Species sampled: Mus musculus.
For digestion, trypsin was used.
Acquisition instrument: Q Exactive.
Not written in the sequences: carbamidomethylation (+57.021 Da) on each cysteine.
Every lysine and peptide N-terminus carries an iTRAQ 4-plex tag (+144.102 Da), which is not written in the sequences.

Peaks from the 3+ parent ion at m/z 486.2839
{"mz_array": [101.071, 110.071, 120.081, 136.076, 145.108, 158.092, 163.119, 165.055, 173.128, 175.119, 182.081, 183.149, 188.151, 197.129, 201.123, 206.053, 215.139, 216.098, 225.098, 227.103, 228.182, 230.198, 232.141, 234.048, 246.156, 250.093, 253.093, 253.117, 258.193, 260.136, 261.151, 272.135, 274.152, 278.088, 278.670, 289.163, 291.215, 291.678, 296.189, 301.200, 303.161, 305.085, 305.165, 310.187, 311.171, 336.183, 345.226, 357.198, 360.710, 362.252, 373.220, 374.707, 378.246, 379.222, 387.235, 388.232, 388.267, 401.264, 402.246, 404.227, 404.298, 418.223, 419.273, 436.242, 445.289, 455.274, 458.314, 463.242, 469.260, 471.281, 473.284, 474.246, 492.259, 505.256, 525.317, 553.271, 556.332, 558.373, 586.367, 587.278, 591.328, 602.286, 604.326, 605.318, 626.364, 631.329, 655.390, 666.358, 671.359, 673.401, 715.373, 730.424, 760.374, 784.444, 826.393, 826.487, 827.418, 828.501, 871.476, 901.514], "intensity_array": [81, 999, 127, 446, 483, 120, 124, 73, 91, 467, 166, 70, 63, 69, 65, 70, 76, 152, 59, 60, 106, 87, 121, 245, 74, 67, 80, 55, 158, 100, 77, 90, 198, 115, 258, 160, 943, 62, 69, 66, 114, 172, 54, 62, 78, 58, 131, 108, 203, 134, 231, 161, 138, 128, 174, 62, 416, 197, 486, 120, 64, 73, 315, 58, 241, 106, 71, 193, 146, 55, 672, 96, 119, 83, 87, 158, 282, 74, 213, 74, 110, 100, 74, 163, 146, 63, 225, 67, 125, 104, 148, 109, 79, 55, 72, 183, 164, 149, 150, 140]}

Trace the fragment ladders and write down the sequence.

Precursor neutral mass is 1455.830 Da (m/z 486.2839, charge state 3+).

Series: y; read from: C-terminus; start: water plus a proton (19.018):
y1 291.215: +272.197 = K(+144.10)
y2 419.273: +128.058 = Q
y3 556.332: +137.059 = H
y4 671.359: +115.027 = D
y5 784.444: +113.085 = L/I
y6 871.476: +87.032 = S
MH+ exceeds the last y ion by 585.36, corresponding to a gap, left open

Reading from the N-terminal end, the b series starts at a proton (1.007):
b1 258.193: +257.186 = L/I with the terminal +144.10
b2 345.226: +87.033 = S
b3 473.284: +128.058 = Q
b4 586.367: +113.083 = L/I
b5 673.401: +87.034 = S
b7 901.514: +228.113 = a gap (could be D + L/I, or E + V, or M + P, in either order)
Subtracting water and the last b ion from MH+: 537.31 = a gap, left open

Matched to LSQISLDHQK, 1455.829 Da calc. The ladders do not distinguish L from I.

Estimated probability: 0.99
Labelled peaks:
110.07  imm(H)
291.22  y1
473.28  b3
402.25  y2-NH3
145.11  whole tag
419.27  y2
556.33  y3
278.67  y3²⁺
445.29  a3
655.39  b5-H2O
586.37  b4
401.26  y2-H2O
258.19  b1
871.48  y6
901.51  b7
345.23  b2
671.36  y4
591.33  y9-H2O²⁺
455.27  b3-H2O
673.40  b5
230.20  a1
101.07  imm(Q)
558.37  a4
436.24  y6²⁺
336.18  y4²⁺
784.44  y5